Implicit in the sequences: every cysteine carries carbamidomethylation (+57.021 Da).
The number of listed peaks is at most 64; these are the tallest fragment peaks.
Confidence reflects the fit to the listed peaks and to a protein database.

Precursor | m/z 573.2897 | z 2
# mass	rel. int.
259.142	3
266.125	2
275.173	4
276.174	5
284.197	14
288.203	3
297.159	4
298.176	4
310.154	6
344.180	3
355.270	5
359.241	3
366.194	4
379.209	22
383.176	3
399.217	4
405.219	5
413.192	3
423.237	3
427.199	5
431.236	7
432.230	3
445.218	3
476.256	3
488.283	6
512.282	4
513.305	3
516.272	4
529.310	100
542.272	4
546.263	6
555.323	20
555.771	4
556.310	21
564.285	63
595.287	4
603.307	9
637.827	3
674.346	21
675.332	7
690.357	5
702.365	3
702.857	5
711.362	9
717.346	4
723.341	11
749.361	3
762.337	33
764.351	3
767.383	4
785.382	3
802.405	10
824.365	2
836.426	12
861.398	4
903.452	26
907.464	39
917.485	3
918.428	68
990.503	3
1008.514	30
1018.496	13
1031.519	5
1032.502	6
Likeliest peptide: LETQADEALR (fairly confident, 90%)
Mods: none | Molecular formula: C47H80N14O19 | Mass error: -6.6 ppm | Matched intensity: 22% | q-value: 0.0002 | Source protein: Phosphate transport regulator (MXAN_2281, Q1DA21) | Precursor neutral mass: 1144.565 Da | Order not fixed by the main ion series: L9-R10
Assignments: 288.203 = y2 | 359.241 = y3 | 488.283 = y4 | 603.307 = y5 | 674.346 = y6 | 802.405 = y7 | 903.452 = y8 | 1032.502 = y9 | 344.180 = b3 | 785.382 = y7-NH3 | 564.285 = parent-H2O 2+
Likely co-fragmented peptide: IIGVSEDAQGR (2+), giving 284.197 = b3 | 431.236 = y4 | 546.263 = y5 | 762.337 = y7 | 918.428 = y9

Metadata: This sample is of Myxococcus xanthus origin. Conditions of this sample: material: cells; treatment: biotin 100 µM and cephalexin 35 µg/ml; time: 4 h; medium: 1% CTT liquid medium; extract: streptavidin enrichment of biotinylated proteins, on-bead tryptic digest. The proteins underwent trypsin digestion. Note that the data were acquired on Orbitrap Exploris 480 with HCD fragmentation.